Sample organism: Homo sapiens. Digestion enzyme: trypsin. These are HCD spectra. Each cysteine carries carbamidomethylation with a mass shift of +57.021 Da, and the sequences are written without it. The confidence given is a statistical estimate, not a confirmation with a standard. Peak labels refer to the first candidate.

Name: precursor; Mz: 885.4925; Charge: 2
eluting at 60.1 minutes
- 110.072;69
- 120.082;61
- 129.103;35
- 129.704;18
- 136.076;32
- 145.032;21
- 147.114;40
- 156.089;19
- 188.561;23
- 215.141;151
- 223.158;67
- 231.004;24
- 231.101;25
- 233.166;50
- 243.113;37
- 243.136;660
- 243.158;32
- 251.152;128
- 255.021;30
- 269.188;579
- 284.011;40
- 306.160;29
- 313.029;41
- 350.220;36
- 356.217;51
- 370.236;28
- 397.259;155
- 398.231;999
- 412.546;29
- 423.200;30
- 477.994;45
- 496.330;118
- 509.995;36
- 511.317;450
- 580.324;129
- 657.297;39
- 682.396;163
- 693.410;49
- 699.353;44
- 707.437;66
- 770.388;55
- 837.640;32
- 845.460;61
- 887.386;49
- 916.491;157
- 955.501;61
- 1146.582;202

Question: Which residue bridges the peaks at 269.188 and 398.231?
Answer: Subtraction gives 129.043, which matches the residue mass of glutamate (E) (129.043).

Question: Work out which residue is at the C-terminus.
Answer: Residue: lysine (K).

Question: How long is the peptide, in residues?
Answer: 15 residues in total.

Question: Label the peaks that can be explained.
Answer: 147.114 -> y1 +K, 397.259 -> y3 +HI, 496.330 -> y4 +V, 682.396 -> y6 +GE, 845.460 -> y7 +Y, 916.491 -> y8 +A, 1146.582 -> y10 +TE, 269.188 -> b2 +[Acetyl]-II, 398.231 -> b3 +E, 511.317 -> b4 +L, 129.103 -> y1-H2O, 707.437 -> b6-H2O, 370.236 -> a3, 215.141 -> int LT, 223.158 -> int HI-CO, 231.101 -> int TE, 243.136 -> int IE, 251.152 -> int HI, 350.220 -> int VHI, 423.200 -> int GEVH, 110.072 -> immonium H, 136.076 -> immonium Y

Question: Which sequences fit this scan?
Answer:
- [Acetyl]-IIELLTEAYGEVHIK | high

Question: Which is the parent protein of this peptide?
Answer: Amyloid-beta A4 precursor protein-binding family A member 3 (APBA3, O96018), residues 542 to 556.